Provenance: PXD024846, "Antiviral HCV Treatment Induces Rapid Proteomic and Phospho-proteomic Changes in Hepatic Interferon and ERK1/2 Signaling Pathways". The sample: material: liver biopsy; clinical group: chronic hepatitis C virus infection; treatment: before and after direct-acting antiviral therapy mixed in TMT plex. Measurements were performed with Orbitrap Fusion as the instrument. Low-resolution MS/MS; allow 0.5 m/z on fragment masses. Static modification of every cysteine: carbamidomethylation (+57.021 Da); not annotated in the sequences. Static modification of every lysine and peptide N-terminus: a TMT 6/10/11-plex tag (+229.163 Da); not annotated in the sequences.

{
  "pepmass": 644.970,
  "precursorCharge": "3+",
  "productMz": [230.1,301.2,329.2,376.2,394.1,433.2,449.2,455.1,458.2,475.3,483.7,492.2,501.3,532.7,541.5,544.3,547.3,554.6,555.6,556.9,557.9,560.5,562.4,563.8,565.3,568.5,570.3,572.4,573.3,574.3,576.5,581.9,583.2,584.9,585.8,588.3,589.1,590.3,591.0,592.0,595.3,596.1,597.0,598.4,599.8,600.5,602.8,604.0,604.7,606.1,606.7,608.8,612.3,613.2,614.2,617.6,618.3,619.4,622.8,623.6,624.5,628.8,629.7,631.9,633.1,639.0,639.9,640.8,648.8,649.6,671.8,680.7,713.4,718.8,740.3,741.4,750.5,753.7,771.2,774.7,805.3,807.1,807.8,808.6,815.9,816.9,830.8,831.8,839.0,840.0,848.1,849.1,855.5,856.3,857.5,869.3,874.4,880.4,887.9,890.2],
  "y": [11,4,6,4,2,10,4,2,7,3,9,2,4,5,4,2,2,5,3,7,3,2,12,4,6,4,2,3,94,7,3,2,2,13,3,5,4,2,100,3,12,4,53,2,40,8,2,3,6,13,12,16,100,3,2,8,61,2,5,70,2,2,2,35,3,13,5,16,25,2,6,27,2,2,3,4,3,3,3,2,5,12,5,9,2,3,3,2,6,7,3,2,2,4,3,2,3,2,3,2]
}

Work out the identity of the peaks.
376.2: y1, 433.2: y2, 562.4: y3, 869.3: y5, 597.0: y7(2+), 680.7: y9(2+), 329.2: b1, 458.2: b2, 573.3: b3, 741.4: b5, 483.7: b7-H3PO4(2+), 563.8: b8-H3PO4(2+), 631.9: y9-H3PO4(2+) or y8(2+), 612.3: prec-H3PO4(3+), 639.0: prec-H2O(3+), 574.3: b3 13C

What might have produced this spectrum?
VEDPARS(+79.97)CM(+15.99)EGK
Match probability: 99%

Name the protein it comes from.
Sodium-coupled neutral amino acid transporter 3 (SLC38A3, Q99624), residues 35 to 46.

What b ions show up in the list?
b1, b2, b3 and b5.